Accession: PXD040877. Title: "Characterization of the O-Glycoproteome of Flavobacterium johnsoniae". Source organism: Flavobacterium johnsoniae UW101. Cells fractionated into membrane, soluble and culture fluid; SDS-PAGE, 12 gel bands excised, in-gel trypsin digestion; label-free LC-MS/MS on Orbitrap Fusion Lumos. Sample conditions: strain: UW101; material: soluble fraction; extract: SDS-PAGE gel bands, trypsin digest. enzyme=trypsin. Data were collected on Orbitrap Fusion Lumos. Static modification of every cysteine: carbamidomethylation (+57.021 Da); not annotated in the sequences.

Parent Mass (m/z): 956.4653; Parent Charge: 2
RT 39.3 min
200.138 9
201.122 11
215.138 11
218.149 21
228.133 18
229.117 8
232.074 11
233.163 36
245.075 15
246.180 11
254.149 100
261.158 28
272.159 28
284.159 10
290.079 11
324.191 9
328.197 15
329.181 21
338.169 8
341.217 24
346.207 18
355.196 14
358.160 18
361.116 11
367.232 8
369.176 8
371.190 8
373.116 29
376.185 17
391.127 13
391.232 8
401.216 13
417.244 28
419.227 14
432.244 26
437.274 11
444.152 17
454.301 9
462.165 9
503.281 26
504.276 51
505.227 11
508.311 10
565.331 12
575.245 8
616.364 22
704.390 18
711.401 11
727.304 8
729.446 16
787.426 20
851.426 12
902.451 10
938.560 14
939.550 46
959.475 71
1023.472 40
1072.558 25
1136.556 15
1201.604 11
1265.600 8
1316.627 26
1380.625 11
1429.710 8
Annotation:
218.149 y2 +AK
346.207 y3 +Q
417.244 y4 +A
504.276 y5 +S
704.390 y7 +SL
851.426 y8 +M[+15.9949]
1023.472 y10 +GD
1136.556 y11 +I
1265.600 y12 +E
1380.625 y13 +D
272.159 b3 +GTI
419.227 b4 +F
200.138 y2-H2O
201.122 y2-NH3
328.197 y3-H2O
329.181 y3-NH3
787.426 y8-CH4SO
902.451 y9-CH4SO
959.475 y10-CH4SO
1072.558 y11-CH4SO
1201.604 y12-CH4SO
1316.627 y13-CH4SO
1429.710 y14-CH4SO
254.149 b3-H2O
401.216 b4-H2O
391.232 a4
358.160 int LDE
376.185 int FLD
505.227 int FLDE
Leading candidate: GTIFLDEIGDM[+15.9949]SLSAQAK (99%)
Formula: C82H134N20O30S
Calculated mass: 1910.9295 Da
Precursor mass error: -7.1 ppm
Intensity explained: 55%
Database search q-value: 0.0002
Protein: Two component, sigma54 specific, transcriptional regulator, Fis family (Fjoh_5047, A5F9S0)
Taxon: Flavobacterium johnsoniae
Order taken from the database: G1-I3, G9-D10, S12-L13, A17-K18